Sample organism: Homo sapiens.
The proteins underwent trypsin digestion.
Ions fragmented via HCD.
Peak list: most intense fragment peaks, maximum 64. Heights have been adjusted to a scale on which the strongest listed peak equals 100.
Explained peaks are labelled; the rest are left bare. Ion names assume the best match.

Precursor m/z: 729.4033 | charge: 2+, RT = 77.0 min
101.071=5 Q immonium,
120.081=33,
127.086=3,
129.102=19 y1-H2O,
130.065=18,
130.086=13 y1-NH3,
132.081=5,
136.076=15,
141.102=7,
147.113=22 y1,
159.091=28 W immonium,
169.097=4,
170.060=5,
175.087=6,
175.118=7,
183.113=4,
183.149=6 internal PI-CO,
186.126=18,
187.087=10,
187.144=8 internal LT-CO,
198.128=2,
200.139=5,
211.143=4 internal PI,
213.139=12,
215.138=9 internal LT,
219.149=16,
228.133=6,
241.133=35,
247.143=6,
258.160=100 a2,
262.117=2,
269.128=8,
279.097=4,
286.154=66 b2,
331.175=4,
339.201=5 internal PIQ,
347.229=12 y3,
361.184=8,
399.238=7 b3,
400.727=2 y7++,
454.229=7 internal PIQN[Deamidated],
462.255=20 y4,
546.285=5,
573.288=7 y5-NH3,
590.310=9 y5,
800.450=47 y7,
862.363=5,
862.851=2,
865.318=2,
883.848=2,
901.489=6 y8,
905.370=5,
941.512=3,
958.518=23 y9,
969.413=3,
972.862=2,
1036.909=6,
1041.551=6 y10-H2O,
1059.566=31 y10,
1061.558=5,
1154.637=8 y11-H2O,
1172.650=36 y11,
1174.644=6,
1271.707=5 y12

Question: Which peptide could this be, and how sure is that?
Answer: WVLTGTPIQN[Deamidated]SLK (very strong)

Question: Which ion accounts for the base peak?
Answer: m/z 258.160 is a2: the first 2 residues (WV), charge 1+, minus CO.